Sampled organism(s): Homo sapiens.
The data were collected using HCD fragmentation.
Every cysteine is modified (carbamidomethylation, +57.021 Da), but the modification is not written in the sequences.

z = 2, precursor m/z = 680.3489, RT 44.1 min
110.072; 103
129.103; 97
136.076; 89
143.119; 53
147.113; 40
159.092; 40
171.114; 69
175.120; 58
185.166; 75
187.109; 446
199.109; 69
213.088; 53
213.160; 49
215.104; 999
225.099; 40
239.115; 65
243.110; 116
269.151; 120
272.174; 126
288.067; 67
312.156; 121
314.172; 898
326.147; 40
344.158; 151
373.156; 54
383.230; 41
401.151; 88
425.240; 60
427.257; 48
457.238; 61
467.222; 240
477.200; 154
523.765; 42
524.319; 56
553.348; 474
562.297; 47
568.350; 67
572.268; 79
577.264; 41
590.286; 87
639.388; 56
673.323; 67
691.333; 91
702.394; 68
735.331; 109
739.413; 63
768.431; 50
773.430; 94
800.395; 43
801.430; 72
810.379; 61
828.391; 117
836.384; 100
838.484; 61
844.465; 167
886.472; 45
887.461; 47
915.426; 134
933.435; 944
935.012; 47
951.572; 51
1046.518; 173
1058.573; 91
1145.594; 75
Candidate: DVVLPTYDITHS (prob. 0.99)
Modifications: none | Error: +8.4 ppm | Share of listed intensity explained: 66% | Protein: Protein O-glucosyltransferase 3 (POGLUT3, Q7Z4H8) | Position in protein: 270-281 | Precursor neutral mass: 1358.683 Da
Assigned peaks: 110.072 (immonium H) | 136.076 (immonium Y) | 171.114 (PT-CO internal) | 185.166 (VL-CO internal) | 187.109 (a2) | 199.109 (PT internal) | 213.160 (VL internal) | 215.104 (b2) | 225.099 (y2-H2O) | 239.115 (TH internal) | 243.110 (y2) | 314.172 (b3) | 326.147 (y3-H2O) | 344.158 (y3) | 427.257 (b4) | 457.238 (y4) | 467.222 (y8++) | 477.200 (PTYD internal) | 523.765 (y9++) | 572.268 (y5) | 590.286 (PTYDI internal) | 691.333 (PTYDIT internal) | 735.331 (y6) | 836.384 (y7) | 915.426 (y8-H2O) | 933.435 (y8) | 1046.518 (y9) | 1145.594 (y10)